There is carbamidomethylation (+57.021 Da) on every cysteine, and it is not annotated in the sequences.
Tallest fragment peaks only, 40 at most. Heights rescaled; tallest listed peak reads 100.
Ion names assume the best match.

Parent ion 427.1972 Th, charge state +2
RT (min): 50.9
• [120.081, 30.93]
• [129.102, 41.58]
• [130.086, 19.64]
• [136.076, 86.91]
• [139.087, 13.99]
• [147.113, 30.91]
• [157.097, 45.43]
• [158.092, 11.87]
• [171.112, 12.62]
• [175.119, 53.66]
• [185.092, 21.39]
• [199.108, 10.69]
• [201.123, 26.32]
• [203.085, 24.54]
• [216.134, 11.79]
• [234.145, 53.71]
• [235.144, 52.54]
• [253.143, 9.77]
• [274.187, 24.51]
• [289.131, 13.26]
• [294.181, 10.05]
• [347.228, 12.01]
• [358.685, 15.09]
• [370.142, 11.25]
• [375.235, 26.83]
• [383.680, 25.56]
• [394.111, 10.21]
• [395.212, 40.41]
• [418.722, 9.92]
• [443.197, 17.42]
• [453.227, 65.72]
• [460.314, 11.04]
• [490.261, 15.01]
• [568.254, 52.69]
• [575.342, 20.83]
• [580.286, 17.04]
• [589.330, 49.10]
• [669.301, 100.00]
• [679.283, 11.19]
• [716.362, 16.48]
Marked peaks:
mz,ion
120.081,immonium F
157.097,a2
158.092,y1-17
175.119,y1
185.092,b2
289.131,y2-17
383.680,y6^2+
453.227,y3
568.254,y4
669.301,y5
Putative peptide: SPTDFMR
Estimated confidence: 0.99
PTMs: none; Formula: C36H56N10O12S; Monoisotopic mass: 852.3800 Da; Explained intensity: 37%; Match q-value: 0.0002; From protein: Monocyte to macrophage differentiation factor (MMD, Q15546); Taxon: Homo sapiens; Neutral mass: 852.380 Da

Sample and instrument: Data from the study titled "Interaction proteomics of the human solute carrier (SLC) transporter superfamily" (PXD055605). The origin of the sample is Homo sapiens. Proteolysis: trypsin. Setup: Q Exactive, HCD.